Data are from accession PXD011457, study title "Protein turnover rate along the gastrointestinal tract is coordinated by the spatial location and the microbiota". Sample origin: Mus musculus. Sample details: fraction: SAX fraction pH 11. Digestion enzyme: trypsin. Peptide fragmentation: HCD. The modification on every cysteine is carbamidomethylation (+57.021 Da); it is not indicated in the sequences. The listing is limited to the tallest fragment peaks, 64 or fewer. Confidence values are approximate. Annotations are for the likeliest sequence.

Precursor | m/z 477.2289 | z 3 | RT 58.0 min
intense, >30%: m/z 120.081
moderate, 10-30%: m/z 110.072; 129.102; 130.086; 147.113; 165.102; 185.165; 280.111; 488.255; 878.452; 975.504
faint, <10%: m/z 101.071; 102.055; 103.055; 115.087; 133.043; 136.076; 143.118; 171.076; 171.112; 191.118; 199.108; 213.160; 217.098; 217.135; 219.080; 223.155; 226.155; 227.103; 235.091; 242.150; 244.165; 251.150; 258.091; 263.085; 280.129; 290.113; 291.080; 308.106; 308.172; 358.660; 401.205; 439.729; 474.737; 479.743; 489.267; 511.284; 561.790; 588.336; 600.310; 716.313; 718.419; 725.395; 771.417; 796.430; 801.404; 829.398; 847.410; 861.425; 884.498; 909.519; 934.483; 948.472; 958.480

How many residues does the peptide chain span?
Length: 11 residues.

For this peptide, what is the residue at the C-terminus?
The residue is lysine (K).

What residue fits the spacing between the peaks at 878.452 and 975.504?
The distance between the peaks is 97.052, which fits the residue mass of proline (P), 97.053.

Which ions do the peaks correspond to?
y1 (147.113); y6 (718.419); y7 (878.452); y7²⁺ (439.729); y8 (975.504); y8²⁺ (488.255); y9²⁺ (561.790); b2 (308.106); y1-H2O (129.102); y1-NH3 (130.086); y7-NH3 (861.425); y8-NH3 (958.480); y8-NH3²⁺ (479.743); a2 (280.111); PC internal (258.091); PCSRQS internal (716.313); Q immonium (101.071); F immonium (120.081); C(cam) immonium (133.043)

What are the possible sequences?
{"FCFPCSRQSIK": "99%"}

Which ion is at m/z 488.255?
The signal at m/z 488.255 is annotated y8²⁺: the last 8 residues (PCSRQSIK), charge 2+.

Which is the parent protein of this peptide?
Interferon regulatory factor 2-binding protein 2 (Irf2bp2, E9Q1P8), residues 512 to 522.